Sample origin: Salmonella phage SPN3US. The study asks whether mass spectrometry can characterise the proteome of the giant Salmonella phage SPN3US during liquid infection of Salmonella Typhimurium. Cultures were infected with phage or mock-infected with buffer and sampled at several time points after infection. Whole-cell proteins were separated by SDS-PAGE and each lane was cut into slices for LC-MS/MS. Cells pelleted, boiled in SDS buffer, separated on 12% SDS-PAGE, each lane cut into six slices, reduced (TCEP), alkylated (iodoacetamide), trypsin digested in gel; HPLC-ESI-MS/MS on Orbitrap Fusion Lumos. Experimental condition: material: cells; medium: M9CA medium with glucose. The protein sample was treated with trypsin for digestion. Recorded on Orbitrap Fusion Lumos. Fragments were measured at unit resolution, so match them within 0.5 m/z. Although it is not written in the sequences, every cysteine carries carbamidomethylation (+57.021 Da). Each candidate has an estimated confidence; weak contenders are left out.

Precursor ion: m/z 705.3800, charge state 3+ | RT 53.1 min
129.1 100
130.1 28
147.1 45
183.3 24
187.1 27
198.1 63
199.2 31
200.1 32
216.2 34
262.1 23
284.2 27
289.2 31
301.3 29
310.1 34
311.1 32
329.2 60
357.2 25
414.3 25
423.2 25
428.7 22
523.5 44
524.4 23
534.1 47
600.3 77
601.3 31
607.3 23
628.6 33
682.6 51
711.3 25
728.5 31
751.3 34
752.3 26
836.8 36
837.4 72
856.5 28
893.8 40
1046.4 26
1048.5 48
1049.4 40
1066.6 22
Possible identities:
* GSALLGHDPAEPLKQPVDAAK [very strong]
Modified residues: none; Formula: C93H152N26O30; Monoisotopic mass: 2113.1168 Da; Mass error: +0.7 ppm; Share of listed intensity explained: 67%; Cleavages seen: 11 of 20; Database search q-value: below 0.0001; Observed mass: 2113.118 Da
Marked peaks: 129.1 (y1-18) | 147.1 (y1) | 198.1 (b3-18) | 200.1 (y2-18) | 216.2 (b3) | 289.2 (y3) | 329.2 (b4) | 414.3 (a5) | 423.2 (y12^3) | 428.7 (y8^2) | 534.1 (y10^2) | 600.3 (y6) | 601.3 (y6 iso1) | 682.6 (y13^2) | 711.3 (y7-17) | 728.5 (y7) | 751.3 (b8) | 837.4 (y16^2) | 856.5 (y8) | 893.8 (y17^2) | 1048.5 (b11) | 1049.4 (b11 iso1) | 1066.6 (y10)